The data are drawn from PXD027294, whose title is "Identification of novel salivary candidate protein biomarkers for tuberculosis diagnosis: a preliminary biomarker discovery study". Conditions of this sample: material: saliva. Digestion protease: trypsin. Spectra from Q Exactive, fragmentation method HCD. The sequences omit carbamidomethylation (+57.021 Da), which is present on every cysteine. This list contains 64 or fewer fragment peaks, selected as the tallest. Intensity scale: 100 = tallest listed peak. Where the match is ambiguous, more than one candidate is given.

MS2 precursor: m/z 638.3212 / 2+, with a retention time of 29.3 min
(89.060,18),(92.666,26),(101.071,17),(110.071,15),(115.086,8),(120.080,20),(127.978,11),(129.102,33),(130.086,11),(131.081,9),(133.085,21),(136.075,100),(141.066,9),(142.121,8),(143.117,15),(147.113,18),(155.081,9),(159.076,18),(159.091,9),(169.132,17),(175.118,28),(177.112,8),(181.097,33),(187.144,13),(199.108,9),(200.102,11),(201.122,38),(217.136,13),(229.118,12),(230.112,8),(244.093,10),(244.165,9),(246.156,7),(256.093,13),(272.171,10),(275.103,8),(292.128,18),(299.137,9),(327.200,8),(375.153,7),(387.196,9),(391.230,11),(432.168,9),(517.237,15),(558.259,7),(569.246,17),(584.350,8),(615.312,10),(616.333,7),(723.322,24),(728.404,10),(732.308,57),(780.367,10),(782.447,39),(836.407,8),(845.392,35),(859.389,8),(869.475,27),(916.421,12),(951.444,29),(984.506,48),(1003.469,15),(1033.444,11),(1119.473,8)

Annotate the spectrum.
175.12: y(1)+
272.17: y(2)+
584.35: y(5)+
782.45: y(7)+
869.48: y(8)+
984.51: y(9)+
292.13: b(2)+
275.10: b(2)-NH3+
101.07: imm. Q
136.08: imm. Y

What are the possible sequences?
1. YQDSPTLQAPR | confident

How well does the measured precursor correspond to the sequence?
A theoretical m/z of 638.3200 puts the error at +1.8 ppm.

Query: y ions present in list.
y1, y2, y5, y7, y8 and y9.

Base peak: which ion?
The ion observed at m/z 136.075 is imm. Y. It represents the immonium ion of tyrosine.